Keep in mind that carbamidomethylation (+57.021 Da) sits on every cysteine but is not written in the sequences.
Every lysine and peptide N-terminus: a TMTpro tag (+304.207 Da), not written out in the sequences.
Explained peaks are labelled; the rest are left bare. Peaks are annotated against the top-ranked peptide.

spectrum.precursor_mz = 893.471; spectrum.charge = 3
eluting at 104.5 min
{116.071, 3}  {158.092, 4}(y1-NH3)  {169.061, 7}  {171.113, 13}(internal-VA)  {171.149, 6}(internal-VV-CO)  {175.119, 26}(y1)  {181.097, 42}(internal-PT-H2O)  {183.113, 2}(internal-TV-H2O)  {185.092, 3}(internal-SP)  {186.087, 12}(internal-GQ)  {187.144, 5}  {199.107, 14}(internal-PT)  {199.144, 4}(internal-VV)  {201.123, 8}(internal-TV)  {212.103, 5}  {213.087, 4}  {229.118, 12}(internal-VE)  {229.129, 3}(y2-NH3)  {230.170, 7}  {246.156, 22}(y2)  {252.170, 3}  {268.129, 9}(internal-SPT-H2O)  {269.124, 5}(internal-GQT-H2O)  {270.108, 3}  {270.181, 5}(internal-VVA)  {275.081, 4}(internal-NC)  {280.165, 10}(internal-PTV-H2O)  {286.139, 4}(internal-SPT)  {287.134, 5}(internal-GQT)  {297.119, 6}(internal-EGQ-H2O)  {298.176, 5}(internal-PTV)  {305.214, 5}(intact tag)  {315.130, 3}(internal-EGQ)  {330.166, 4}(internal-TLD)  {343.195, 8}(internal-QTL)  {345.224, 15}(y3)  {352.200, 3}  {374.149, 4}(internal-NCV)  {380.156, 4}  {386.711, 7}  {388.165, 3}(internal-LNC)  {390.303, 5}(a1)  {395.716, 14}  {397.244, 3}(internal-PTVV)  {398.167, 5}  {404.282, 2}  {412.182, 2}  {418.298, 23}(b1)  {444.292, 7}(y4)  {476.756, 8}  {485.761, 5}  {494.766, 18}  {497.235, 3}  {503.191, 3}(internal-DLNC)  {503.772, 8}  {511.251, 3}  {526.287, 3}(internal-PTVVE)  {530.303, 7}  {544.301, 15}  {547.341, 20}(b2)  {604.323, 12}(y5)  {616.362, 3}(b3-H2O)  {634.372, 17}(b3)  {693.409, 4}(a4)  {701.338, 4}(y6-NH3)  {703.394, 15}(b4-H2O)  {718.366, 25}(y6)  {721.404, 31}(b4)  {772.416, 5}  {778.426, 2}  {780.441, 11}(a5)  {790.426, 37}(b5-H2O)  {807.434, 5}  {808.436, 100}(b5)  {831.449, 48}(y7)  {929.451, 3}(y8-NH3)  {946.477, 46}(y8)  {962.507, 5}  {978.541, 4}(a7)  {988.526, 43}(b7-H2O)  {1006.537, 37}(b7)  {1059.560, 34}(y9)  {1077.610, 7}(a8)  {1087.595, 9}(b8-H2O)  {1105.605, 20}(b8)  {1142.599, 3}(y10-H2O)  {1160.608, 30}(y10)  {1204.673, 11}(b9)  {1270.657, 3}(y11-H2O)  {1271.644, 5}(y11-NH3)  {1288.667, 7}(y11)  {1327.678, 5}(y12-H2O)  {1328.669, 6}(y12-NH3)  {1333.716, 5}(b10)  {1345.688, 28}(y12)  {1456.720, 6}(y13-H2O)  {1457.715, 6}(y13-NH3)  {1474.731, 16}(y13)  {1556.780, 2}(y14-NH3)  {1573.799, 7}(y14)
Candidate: IESSSPTVVEGQTLDLNCVVAR
Probability: 99%
Other possibilities: none
Chemical formula: C107[13C]7H193N29[15N]2O40S
Intensity explained: 86%
Bond coverage: 20 of 21
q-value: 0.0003
Neutral mass: 2677.391 Da
Residues the ladder does not order: P6-T7

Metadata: The origin of the sample is Homo sapiens. The peptides result from digestion with trypsin. For these measurements the instrument was Orbitrap Exploris 480 and fragmentation was done by HCD.